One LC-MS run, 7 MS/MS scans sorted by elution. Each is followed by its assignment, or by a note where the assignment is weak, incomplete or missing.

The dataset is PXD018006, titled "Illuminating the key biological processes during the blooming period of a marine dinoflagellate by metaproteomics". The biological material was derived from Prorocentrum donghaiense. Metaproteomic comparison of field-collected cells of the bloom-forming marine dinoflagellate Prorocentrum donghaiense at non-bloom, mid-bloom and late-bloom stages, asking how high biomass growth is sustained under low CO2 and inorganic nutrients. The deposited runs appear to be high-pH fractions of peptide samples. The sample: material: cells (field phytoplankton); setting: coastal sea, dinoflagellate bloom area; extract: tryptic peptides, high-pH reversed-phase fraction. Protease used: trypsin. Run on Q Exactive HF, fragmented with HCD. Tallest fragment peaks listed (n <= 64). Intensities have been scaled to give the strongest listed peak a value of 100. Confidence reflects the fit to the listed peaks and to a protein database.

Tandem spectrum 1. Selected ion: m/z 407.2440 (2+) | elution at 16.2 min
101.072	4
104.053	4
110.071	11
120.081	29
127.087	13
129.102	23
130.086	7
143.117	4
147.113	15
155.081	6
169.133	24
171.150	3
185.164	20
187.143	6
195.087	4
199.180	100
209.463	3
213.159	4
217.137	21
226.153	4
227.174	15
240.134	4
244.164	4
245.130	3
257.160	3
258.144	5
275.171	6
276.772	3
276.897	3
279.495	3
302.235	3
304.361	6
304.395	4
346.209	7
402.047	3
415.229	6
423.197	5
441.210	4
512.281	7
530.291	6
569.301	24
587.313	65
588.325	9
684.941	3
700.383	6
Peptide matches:
- LIGPSAQK, 90%
Formula: C36H64N10O11
Mass error: -2.6 ppm
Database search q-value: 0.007
Measured neutral mass: 812.473 Da
Peak labels: 101.072 immonium Q, 127.087 internal-GP-CO, 129.102 y1-H2O, 130.086 y1-NH3, 147.113 y1, 155.081 internal-GP, 199.180 a2, 227.174 b2, 257.160 y2-H2O, 258.144 y2-NH3, 275.171 y2, 346.209 y3, 415.229 y4-H2O, 512.281 y5-H2O, 530.291 y5, 569.301 y6-H2O, 587.313 y6

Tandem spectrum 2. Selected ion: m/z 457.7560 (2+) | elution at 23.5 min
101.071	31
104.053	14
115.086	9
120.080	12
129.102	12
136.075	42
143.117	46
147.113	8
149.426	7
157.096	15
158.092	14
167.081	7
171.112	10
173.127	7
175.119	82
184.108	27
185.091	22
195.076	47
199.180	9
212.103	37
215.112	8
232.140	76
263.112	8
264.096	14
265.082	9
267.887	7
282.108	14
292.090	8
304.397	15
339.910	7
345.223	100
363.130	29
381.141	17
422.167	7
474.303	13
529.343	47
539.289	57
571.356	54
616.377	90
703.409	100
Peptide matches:
- NPSSALIGR, 45%
- NPSSALLGR, 45%
Mass alone cannot separate the I and L versions.
Measured neutral mass: 913.497 Da
Peak labels (first sequence): 143.117 internal-IG-CO, 157.096 internal-PS-CO, 158.092 y1-NH3, 167.081 internal-PS-H2O, 171.112 internal-IG, 175.119 y1, 184.108 a2, 185.091 internal-PS, 195.076 b2-NH3, 212.103 b2, 215.112 y2-NH3, 232.140 y2, 282.108 b3-NH3, 345.223 y3, 529.343 y5, 616.377 y6, 703.409 y7

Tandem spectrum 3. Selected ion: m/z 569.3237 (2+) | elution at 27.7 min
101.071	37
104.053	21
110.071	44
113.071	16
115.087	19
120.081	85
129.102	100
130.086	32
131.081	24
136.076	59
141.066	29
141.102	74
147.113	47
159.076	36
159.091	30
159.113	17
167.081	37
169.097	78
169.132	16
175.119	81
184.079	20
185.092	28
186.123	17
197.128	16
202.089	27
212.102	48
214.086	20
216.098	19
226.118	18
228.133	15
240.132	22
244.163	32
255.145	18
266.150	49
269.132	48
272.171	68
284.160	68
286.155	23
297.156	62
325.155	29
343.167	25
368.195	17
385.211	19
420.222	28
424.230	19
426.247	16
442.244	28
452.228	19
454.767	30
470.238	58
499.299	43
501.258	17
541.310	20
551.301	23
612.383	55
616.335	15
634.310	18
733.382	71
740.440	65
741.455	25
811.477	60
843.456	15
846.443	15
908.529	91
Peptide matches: no reliable match
Measured neutral mass: 1136.633 Da

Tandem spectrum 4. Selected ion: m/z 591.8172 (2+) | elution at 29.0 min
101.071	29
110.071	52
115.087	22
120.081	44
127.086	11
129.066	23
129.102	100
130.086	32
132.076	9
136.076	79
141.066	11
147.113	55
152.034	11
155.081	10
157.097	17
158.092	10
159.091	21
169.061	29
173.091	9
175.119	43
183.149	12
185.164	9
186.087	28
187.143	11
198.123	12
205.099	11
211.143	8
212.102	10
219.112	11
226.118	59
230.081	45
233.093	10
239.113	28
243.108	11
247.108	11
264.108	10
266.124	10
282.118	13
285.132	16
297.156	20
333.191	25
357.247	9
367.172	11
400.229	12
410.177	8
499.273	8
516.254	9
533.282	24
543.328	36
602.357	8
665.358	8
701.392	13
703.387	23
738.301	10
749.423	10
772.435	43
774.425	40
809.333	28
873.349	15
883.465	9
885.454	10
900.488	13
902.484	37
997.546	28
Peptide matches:
- GQPQASAPLWK, 98%
Formula: C54H83N15O15
Mass error: +0.5 ppm
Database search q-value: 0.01
Measured neutral mass: 1181.620 Da
Peak labels: 101.071 immonium Q, 129.102 y1-H2O, 130.086 y1-NH3, 147.113 y1, 158.092 a2, 159.091 immonium W, 169.061 b2-NH3, 186.087 b2, 297.156 internal-PQA, 333.191 y2, 499.273 y9 2+, 543.328 y4, 701.392 y6, 772.435 y7, 883.465 y8-NH3, 900.488 y8, 997.546 y9

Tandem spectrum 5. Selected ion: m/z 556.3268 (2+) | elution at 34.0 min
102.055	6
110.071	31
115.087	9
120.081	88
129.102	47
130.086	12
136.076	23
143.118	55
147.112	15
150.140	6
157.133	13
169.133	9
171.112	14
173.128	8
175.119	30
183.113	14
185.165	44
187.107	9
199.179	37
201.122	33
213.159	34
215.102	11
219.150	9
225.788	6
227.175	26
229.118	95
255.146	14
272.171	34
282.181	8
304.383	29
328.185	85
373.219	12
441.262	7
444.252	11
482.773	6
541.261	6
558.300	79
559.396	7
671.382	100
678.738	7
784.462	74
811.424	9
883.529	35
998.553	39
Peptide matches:
- IDVLLNATPR, 99%
Formula: C49H86N14O15
Mass error: -0.6 ppm
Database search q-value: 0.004
Measured neutral mass: 1110.639 Da
Peak labels: 175.119 y1, 185.165 internal-VL-CO, 187.107 internal-DV-CO, 199.179 internal-LL-CO, 201.122 a2, 213.159 internal-VL, 215.102 internal-DV, 227.175 internal-LL, 229.118 b2, 255.146 y2-NH3, 272.171 y2, 328.185 b3, 373.219 y3, 444.252 y4, 558.300 y5, 671.382 y6, 784.462 y7, 883.529 y8, 998.553 y9

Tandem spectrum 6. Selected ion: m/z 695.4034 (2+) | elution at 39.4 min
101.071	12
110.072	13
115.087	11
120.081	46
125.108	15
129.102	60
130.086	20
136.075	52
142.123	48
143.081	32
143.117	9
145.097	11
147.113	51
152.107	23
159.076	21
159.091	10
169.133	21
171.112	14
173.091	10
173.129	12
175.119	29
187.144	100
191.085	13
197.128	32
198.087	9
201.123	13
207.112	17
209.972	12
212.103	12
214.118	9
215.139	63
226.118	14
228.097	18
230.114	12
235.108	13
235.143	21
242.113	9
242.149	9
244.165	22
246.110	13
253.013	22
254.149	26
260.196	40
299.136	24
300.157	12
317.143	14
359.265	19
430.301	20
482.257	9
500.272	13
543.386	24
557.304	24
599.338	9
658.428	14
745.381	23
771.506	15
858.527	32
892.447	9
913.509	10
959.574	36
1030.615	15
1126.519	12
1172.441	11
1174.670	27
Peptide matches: no reliable match
Measured neutral mass: 1388.792 Da

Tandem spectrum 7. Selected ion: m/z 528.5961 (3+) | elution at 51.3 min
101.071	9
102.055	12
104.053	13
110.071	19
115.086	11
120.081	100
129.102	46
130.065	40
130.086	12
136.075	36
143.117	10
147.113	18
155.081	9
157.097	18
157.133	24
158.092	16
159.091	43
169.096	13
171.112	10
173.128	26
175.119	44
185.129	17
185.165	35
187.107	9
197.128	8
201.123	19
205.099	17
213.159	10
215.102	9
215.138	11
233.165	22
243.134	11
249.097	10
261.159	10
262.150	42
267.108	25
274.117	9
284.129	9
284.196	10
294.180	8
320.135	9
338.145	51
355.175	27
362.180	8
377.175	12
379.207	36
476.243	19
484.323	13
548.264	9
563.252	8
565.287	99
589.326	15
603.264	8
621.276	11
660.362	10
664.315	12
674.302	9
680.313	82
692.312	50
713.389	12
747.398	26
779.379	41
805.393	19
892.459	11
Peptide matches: no reliable match
Measured neutral mass: 1582.766 Da